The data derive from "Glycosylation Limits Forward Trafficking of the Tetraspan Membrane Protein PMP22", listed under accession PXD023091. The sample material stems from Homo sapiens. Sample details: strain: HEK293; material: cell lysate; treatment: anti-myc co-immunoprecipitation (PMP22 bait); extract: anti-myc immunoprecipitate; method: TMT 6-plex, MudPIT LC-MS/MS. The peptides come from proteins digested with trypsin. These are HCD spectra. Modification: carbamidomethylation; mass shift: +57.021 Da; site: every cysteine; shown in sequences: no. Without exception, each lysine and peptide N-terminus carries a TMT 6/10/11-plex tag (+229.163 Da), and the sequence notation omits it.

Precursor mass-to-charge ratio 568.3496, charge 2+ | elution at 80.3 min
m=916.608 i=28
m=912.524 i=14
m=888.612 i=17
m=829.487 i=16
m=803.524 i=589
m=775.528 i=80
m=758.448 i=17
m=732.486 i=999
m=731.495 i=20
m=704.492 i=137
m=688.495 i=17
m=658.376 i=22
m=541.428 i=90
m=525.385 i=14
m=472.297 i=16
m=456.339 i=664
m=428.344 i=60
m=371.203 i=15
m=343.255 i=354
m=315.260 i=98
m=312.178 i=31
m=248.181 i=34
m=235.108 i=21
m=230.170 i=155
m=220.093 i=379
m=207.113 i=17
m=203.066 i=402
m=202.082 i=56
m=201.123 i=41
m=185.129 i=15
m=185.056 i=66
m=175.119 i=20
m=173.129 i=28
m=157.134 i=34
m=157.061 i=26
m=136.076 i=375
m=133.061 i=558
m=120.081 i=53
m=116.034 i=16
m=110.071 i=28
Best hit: LLIYLASN (leaning, 75%) or LLIYALSN (doubtful, 20%)
Two adjacent residues could be the other way round.
Measured neutral mass: 1134.685 Da
Peak assignments under the best match:
ion	m/z
y1-NH3	116.034
y1	133.061
immonium Y	136.076
int. LA-CO	157.134
int. LA	185.129
y2-H2O	202.082
y2-NH3	203.066
y2	220.093
whole tag	230.170
a1	315.260
b1	343.255
a2	428.344
b2	456.339
a3	541.428
a4	704.492
b4	732.486
a6	888.612
b6	916.608